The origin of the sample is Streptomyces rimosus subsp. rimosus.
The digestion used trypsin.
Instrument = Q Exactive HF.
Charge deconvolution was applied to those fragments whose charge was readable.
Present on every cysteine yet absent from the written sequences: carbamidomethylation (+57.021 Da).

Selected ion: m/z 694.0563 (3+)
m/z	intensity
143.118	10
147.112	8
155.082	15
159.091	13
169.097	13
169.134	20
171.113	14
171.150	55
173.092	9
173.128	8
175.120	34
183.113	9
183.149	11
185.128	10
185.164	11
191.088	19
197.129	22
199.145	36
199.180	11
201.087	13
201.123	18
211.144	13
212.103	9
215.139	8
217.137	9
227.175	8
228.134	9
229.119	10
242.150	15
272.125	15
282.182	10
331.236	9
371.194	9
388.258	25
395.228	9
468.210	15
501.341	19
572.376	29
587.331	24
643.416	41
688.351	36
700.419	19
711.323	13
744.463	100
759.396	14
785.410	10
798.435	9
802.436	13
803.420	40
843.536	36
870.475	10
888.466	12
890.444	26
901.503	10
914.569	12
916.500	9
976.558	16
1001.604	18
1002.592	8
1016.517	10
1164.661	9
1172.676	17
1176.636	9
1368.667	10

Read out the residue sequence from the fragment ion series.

Converting the precursor at m/z 694.0563 (3+) to neutral mass gives 2079.147 Da.

y series | from C-terminus | start H2O + H+ (19.018):
y1 147.112: +128.094 = K
y3 331.236: +184.124 = a gap that could be A + L/I
y4 388.258: +57.022 = G
y5 501.341: +113.083 = L/I
y6 572.376: +71.035 = A
y7 643.416: +71.040 = A
y8 744.463: +101.047 = T
y9 843.536: +99.073 = V
y10 914.569: +71.033 = A
y11 1001.604: +87.035 = S
y12 1164.661: +163.057 = Y
Intact peptide (MH+) less the final y ion: 915.49 = a stretch of undetermined residues

Take a proton (1.007) as the start and read the b series from the N-terminus:
b2 199.145: +198.138 = tentatively V + V
b? 803.420: +604.275 = a stretch of undetermined residues
b? 916.500: +113.080 = L/I

The steps fix <gap 198.138><gap 604.275>LYSAVTAALG<gap 184.124>K, where a mass stands for residues that they leave open. Read L as L or I.

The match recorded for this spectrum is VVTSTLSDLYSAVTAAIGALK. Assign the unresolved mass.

198.138: VV, 198.137 by calculation
604.275: TSTLSD, 604.270 by calculation
184.124: AL, 184.121 by calculation
Calculated mass 2079.146 Da; observed 2079.147 Da.

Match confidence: 0.99
Peak identities: 143.118 [internal-AV-CO], 147.112 [y1], 155.082 [internal-TA-H2O], 171.113 [internal-AV], 171.150 [a2], 173.092 [internal-TA], 173.128 [internal-VT-CO], 183.113 [internal-VT-H2O], 185.128 [internal-AI], 197.129 [internal-TL-H2O], 199.145 [b2], 201.123 [internal-VT], 215.139 [internal-TL], 229.119 [internal-DL], 242.150 [internal-AIG], 282.182 [b3-H2O], 331.236 [y3], 388.258 [y4], 501.341 [y5], 572.376 [y6], 643.416 [y7], 744.463 [y8], 785.410 [b8-H2O], 803.420 [b8], 843.536 [y9], 914.569 [y10], 916.500 [b9], 1001.604 [y11], 1164.661 [y12]